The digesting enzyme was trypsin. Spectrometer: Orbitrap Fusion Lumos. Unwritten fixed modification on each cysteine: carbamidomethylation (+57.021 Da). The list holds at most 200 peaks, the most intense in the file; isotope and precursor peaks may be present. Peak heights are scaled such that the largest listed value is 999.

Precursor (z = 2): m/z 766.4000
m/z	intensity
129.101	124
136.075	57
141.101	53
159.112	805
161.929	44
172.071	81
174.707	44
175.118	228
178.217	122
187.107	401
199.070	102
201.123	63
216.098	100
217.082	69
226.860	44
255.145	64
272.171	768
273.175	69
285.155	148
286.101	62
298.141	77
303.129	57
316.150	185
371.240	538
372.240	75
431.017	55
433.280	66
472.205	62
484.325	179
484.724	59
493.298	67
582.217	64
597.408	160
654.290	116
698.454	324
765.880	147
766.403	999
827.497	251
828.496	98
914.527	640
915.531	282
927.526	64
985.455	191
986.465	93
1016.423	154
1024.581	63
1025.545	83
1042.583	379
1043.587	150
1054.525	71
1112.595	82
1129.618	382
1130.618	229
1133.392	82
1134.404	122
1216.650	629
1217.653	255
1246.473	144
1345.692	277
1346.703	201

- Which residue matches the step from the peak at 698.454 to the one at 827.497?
  The gap is 129.043, which matches glutamate (E), residue mass 129.043.

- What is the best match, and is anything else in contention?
  SVESSQSETLIVPR, 99%

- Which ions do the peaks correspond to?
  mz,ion
766.403,parent²⁺
159.112,a2
272.171,y2
914.527,y8
1216.650,y11
371.240,y3
187.107,b2
1129.618,y10
1042.583,y9
698.454,y6
915.531,y8 M+1
1345.692,y12
1217.653,y11 M+1
827.497,y7
1130.618,y10 M+1
175.118,y1
1346.703,y12 M+1
316.150,b3
484.325,y4
597.408,y5
1043.587,y9 M+1
199.070,int. ES-H2O
216.098,int. SQ
828.496,y7 M+1
1112.595,y10-NH3
298.141,b3-H2O
372.240,y3 M+1
273.175,y2 M+1
217.082,int. ES
255.145,y2-NH3
1024.581,y9-H2O
472.205,b5-H2O
303.129,int. SSQ

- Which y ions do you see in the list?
  y1, y2, y3, y4, y5, y6, y7, y8, y9, y10, y11 and y12.

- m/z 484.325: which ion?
  The ion y4 accounts for m/z 484.325: the last 4 residues (IVPR), charge 1+.

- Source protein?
  Golgin subfamily A member 4 (GOLGA4, Q13439), residues 1697 to 1710.

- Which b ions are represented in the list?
  b2 and b3.